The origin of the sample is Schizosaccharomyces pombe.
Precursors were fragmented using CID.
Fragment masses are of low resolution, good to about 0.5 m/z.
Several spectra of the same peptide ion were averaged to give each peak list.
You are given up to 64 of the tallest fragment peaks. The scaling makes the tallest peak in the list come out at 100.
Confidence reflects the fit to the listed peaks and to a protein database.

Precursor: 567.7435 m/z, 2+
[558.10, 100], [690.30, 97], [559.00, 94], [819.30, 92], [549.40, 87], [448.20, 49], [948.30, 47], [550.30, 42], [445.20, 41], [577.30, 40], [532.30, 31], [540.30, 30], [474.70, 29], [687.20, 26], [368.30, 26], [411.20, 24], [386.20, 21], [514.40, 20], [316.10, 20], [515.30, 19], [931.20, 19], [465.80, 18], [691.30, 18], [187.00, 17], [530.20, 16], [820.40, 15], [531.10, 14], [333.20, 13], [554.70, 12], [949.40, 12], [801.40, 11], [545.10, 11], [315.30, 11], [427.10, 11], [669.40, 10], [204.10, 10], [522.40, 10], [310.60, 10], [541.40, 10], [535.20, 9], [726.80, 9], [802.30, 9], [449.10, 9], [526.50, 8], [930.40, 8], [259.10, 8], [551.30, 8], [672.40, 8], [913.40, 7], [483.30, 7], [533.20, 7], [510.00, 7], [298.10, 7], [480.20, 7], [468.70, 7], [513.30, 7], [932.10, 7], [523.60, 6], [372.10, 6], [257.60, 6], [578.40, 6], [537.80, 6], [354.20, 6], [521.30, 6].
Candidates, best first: {"DAEEIEDEGK": "99%"}
Modified residues: none; Formula: C45H71N11O23; Calculated mass: 1133.4724 Da; Bond coverage: 7 of 9; Protein match: Oxysterol-binding protein homolog C23B6.01c (SPCC23B6.01c, Q9UUA1); Protein positions: 9-18; Taxon: Schizosaccharomyces pombe; Order not fixed by the main ion series: D1-A2, G9-K10
Peak identities:
m/z 558.10: b5
m/z 690.30: y6
m/z 819.30: y7
m/z 448.20: y4
m/z 948.30: y8
m/z 445.20: b4
m/z 577.30: y5
m/z 540.30: b5-H2O
m/z 474.70: y8^2
m/z 687.20: b6
m/z 316.10: b3
m/z 931.20: b8
m/z 691.30: y6 M+1
m/z 187.00: b2
m/z 820.40: y7 M+1
m/z 333.20: y3
m/z 949.40: y8 M+1
m/z 427.10: b4-H2O
m/z 204.10: y2
m/z 541.40: b5-H2O M+1
m/z 449.10: y4 M+1
m/z 930.40: y8-H2O
m/z 672.40: y6-H2O
m/z 913.40: b8-H2O
m/z 298.10: b3-H2O
m/z 932.10: b8 M+1
m/z 578.40: y5 M+1